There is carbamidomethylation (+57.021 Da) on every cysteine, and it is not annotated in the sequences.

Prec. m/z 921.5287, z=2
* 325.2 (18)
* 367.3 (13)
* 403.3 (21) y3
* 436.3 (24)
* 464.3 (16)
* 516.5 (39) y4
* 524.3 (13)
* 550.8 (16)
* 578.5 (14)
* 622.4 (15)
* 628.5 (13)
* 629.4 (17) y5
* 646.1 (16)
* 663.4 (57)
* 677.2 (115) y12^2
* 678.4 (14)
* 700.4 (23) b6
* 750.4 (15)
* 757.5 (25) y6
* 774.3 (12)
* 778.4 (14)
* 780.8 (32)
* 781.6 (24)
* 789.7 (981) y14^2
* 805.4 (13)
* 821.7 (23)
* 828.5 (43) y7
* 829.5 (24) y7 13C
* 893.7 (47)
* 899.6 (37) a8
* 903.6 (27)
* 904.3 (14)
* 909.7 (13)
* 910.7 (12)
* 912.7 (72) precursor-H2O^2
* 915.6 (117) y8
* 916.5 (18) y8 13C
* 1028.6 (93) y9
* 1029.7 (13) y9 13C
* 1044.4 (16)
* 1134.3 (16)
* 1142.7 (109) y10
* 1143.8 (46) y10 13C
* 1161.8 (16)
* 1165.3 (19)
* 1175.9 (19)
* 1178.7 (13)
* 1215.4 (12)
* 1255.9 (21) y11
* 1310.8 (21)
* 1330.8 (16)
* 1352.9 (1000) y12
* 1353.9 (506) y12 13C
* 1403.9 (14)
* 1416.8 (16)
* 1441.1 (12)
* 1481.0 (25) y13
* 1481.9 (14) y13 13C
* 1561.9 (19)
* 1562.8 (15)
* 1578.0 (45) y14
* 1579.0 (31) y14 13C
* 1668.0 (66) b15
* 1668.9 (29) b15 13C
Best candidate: TYPKPINISAQILLDR - 99%
Modified residues: none | Molecular formula: C84H140N22O24 | Theoretical neutral mass: 1841.0411 Da | Precursor error: +1.0 ppm | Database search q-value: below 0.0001 | Organism: Cutibacterium granulosum

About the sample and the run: The biological material was derived from Cutibacterium granulosum DSM 20700. Proteins were digested with trypsin. Precursors were fragmented using CID; instrument: Orbitrap Fusion Lumos. Fragment m/z values are accurate only to about 0.5.